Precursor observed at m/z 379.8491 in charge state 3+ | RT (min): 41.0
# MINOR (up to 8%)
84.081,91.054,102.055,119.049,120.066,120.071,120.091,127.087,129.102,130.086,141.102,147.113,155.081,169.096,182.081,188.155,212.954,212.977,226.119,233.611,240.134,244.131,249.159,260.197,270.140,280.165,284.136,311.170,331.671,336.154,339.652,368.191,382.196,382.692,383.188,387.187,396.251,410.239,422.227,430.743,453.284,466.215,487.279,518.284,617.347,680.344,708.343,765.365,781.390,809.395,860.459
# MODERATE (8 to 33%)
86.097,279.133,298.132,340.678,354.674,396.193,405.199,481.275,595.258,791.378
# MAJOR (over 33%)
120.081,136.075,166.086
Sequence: GRHDELTYF
Match confidence: 0.99
Mods: none; Formula: C51H72N14O16; Calculated monoisotopic mass: 1136.5251 Da; Matched intensity: 70%; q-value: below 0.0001; Protein match: Cystatin-B (CSTB, P25417); Location: 90-98; Protein's organism: Bos taurus; Residues the ladder does not order: G1-D4
Fragment matches: 86.097 -> Imm-L/I | 102.055 -> Imm-E | 120.081 -> Imm-F | 136.075 -> Imm-Y | 166.086 -> y1 | 233.611 -> b4^2 | 298.132 -> b5^2 | 354.674 -> b6^2 | 396.193 -> b7-H2O^2 | 405.199 -> b7^2 | 466.215 -> b4 | 595.258 -> b5 | 680.344 -> a6 | 708.343 -> b6 | 781.390 -> a7 | 791.378 -> b7-H2O | 809.395 -> b7

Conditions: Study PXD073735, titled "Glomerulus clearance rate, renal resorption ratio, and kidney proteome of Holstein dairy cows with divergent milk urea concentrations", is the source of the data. Material from Bos taurus was analysed. Sample details: strain: German Holstein; material: kidney cortex and medulla; medium: total mixed ration, 15% crude protein. Cleaved with trypsin. MS/MS acquired on Q Exactive HF.